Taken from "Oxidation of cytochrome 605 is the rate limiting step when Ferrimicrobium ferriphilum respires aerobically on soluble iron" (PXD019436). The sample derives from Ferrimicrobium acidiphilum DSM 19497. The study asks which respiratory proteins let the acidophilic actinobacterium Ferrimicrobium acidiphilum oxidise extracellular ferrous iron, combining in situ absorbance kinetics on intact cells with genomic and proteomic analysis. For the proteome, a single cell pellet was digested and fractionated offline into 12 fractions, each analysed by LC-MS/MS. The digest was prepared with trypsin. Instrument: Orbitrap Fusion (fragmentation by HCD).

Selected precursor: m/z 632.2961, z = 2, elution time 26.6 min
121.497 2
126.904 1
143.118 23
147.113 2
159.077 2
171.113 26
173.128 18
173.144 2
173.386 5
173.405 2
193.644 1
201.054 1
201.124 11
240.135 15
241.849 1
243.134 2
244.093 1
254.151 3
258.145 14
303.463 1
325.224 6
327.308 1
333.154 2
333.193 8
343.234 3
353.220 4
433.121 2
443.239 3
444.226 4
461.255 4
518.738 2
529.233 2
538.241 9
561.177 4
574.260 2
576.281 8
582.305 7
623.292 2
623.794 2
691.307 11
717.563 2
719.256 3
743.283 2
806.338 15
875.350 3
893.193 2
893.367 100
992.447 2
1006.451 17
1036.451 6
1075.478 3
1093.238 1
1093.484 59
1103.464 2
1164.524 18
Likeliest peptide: VASISDDDQWK
Estimated confidence: almost certain, 99%
Monoisotopic mass: 1262.5779 Da | Mass error: -0.2 ppm | Share of listed intensity explained: 84% | Bond coverage: 10 of 10 | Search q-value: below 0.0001 | Taxon: Ferrimicrobium acidiphilum | Observed mass: 1262.578 Da | Peptide ends: one end was not made by the enzyme | Order taken from the database: none
Peak labels: 147.113 (y1), 333.193 (y2), 461.255 (y3), 576.281 (y4), 691.307 (y5), 806.338 (y6), 893.367 (y7), 1006.451 (y8), 1093.484 (y9), 1164.524 (y10), 171.113 (b2), 258.145 (b3), 443.239 (y3-H2O), 444.226 (y3-NH3), 875.350 (y7-H2O), 1075.478 (y9-H2O), 538.241 (y9-H2O^2), 240.135 (b3-H2O), 353.220 (b4-H2O), 143.118 (a2), 623.292 (precursor-H2O^2), 159.077 (internal-AS), 173.128 (internal-SI-CO), 201.124 (internal-SI), 244.093 (internal-DQ), 433.121 (internal-SDDD), 623.794 (precursor-H2O^2 13C)